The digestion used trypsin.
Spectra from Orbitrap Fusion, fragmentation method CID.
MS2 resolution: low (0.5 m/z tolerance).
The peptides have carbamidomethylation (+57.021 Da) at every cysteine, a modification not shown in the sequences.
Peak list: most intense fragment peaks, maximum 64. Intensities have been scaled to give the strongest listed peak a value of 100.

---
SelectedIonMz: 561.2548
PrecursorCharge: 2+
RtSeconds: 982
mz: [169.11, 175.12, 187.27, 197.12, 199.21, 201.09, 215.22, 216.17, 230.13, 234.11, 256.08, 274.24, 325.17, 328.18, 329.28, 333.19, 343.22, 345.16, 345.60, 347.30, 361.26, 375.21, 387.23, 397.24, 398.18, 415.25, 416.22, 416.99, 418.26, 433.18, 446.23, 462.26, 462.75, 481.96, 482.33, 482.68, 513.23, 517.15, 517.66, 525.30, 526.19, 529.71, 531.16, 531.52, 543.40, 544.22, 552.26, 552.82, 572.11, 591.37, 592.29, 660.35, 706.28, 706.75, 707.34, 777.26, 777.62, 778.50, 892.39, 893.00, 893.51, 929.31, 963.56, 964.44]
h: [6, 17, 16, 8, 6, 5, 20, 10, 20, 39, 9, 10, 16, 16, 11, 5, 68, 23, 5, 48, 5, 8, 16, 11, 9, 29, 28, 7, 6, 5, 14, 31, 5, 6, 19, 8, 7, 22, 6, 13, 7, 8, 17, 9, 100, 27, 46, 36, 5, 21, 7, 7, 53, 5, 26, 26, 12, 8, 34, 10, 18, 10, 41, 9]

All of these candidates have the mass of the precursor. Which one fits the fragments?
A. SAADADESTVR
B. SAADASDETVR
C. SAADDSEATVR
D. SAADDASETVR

A, i.e. SAADADESTVR. Ion types: b and y; matched: 17 for A, 13 for B, 11 for C and 13 for D.

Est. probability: 99%
Fragment matches:
y1+ +R 175.12
y2+ +V 274.24
y3+ +T 375.21
y4+ +S 462.26
y5+ +E 591.37
y6+ +D 706.28
y7+ +A 777.26
y8+ +D 892.39
y9+ +A 963.56
y9++ 482.33
y10++ +A 517.66
b3+ +SAA 230.13
b4+ +D 345.16
b6+ +AD 531.16
b7+ +E 660.35
b6-H2O+ 513.23
b10-H2O+ 929.31
precursor-H2O++ 552.26
y5+ 13C 592.29
y9+ 13C 964.44